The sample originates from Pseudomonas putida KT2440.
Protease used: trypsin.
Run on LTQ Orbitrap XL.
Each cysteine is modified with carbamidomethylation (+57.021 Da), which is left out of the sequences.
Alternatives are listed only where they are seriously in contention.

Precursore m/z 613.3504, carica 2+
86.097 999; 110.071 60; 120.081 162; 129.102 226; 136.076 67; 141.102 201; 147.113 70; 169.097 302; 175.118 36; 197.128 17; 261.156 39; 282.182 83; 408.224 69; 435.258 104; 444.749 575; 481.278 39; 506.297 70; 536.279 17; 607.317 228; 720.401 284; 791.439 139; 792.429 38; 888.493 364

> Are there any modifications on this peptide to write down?
Yes. To be listed: cyclisation to pyroglutamate on the N-terminus.

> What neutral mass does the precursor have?
The neutral mass is 1224.686 Da, from (m/z − 1.00728) × 2.

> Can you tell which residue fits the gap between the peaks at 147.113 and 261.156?
The two peaks differ by 114.043; this matches asparagine (N), residue mass 114.043.

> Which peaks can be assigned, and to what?
147.113 is y(1)+ +K; 261.156 is y(2)+ +N; 408.224 is y(3)+ +F; 536.279 is y(4)+ +Q; 607.317 is y(5)+ +A; 720.401 is y(6)+ +L; 791.439 is y(7)+ +A; 888.493 is y(8)+ +P; 444.749 is y(8)++; 435.258 is b(4)+; 506.297 is b(5)+ +A; 129.102 is y(1)-H2O+; 197.128 is a(2)+; 141.102 is int PA-CO; 169.097 is int PA; 282.182 is int LPA; 481.278 is int PALAQ; 86.097 is L/I immonium; 120.081 is F immonium

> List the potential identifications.
* [Gln->pyro-Glu]-QLLPALAQFNK	secure, 99%

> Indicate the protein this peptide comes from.
Uncharacterized protein (PP_0299, Q88R35), residues 140 to 150.

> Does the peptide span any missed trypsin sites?
The peptide contains none.